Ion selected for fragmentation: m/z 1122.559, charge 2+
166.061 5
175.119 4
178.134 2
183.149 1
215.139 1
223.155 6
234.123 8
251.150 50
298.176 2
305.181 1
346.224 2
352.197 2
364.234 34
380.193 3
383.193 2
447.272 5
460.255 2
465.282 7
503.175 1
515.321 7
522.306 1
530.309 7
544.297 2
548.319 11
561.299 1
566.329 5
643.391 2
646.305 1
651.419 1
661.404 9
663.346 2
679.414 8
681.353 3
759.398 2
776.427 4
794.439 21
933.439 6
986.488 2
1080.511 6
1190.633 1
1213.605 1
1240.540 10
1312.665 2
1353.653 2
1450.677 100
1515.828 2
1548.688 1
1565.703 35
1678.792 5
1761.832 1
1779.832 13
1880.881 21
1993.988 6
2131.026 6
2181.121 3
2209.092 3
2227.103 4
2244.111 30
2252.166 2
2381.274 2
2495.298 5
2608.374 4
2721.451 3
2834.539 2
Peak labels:
1450.677,y13
251.150,b2
1565.703,y14
364.234,b3
2244.111,p
1880.881,y17
794.439,b7
1779.832,y16
548.319,b5-H2O
1240.540,y11
661.404,b6-H2O
679.414,b6
465.282,b4
1080.511,y10
223.155,a2
2131.026,y19
933.439,y9
566.329,b5
1678.792,y15
447.272,b4-H2O
776.427,b7-H2O
175.119,y1
346.224,b3-H2O
460.255,y4
352.197,int. HLT
1761.832,y16-H2O
651.419,a6
561.299,y5
1548.688,y14-NH3
215.139,int. LT
Best candidate: LHLTTIDPIC(+57.02)FGD(-18.01)AFTGVER, very likely
Modified residues: carbamidomethylation on C10 and dehydration on D13; Formula: C101H154N26O30S; Monoisotopic mass: 2243.1045 Da; Cleavages seen: 13 of 19; Source protein: Vitellogenin (NEMVEDRAFT_v1g205229, A7S177); Observed mass: 2243.103 Da; Stretches of unproven order: P8-I9, G12-F15, G17-E19

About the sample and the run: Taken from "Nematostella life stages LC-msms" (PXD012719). This sample is of Nematostella vectensis origin. The protease used was trypsin. The instrument was Q Exactive. The software merged each recognised isotope cluster into one peak at charge 1.